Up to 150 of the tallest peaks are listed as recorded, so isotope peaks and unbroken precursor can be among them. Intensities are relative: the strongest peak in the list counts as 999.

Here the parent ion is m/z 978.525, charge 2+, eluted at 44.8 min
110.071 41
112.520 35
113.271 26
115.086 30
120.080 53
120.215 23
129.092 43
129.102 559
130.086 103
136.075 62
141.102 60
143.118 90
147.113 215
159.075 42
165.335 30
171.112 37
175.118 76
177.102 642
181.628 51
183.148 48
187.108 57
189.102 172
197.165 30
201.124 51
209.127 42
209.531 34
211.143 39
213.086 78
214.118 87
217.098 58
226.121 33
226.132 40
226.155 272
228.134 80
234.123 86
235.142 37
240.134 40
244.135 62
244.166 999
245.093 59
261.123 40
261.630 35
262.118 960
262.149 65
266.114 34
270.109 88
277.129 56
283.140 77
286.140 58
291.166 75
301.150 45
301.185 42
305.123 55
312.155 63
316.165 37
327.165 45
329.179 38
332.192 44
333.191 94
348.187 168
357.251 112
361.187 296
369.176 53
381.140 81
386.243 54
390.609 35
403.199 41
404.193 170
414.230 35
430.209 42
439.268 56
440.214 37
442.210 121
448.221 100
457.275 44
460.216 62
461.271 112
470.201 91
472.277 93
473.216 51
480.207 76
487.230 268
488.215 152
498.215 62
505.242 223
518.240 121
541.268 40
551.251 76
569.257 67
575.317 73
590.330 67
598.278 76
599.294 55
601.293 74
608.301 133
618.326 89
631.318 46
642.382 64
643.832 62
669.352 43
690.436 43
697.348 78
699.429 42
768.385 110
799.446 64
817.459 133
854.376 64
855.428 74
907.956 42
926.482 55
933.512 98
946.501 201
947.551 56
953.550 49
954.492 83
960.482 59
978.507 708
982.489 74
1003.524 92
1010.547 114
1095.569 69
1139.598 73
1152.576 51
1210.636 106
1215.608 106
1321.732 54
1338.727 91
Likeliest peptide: [Carbamidomethyl]-FGVSGIKAEGPDVAVDLPK (fair, 70%) / something else (speculative, 30%)
Observed mass: 1955.035 Da
Marked peaks: [(120.080, "Imm-F"), (129.102, "y1-H2O"), (130.086, "y1-NH3"), (143.118, "internal GI-CO"), (147.113, "y1"), (171.112, "internal GI"), (177.102, "a1"), (183.148, "internal LP-CO"), (187.108, "internal VS"), (211.143, "internal LP"), (213.086, "internal PD"), (226.155, "y2-H2O"), (234.123, "a2"), (244.166, "y2"), (262.118, "b2"), (270.109, "internal GPD"), (286.140, "internal DVA"), (301.150, "internal GVSG"), (312.155, "internal PDV"), (333.191, "a3"), (357.251, "y3"), (361.187, "b3"), (369.176, "internal GPDV"), (386.243, "internal SGIK"), (430.209, "b4-H2O"), (448.221, "b4"), (472.277, "y4"), (487.230, "b5-H2O"), (505.242, "b5"), (590.330, "a6"), (599.294, "b12-H2O++"), (608.301, "b12++"), (618.326, "b6"), (642.382, "y6"), (799.446, "b8-H2O"), (817.459, "b8"), (946.501, "b9"), (1003.524, "b10"), (1010.547, "y10"), (1139.598, "y11"), (1210.636, "y12"), (1215.608, "b12"), (1338.727, "y13")]

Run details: This sample is of Mus musculus origin. Digestion enzyme: trypsin. The spectra come from Orbitrap Eclipse, and fragmentation was by HCD.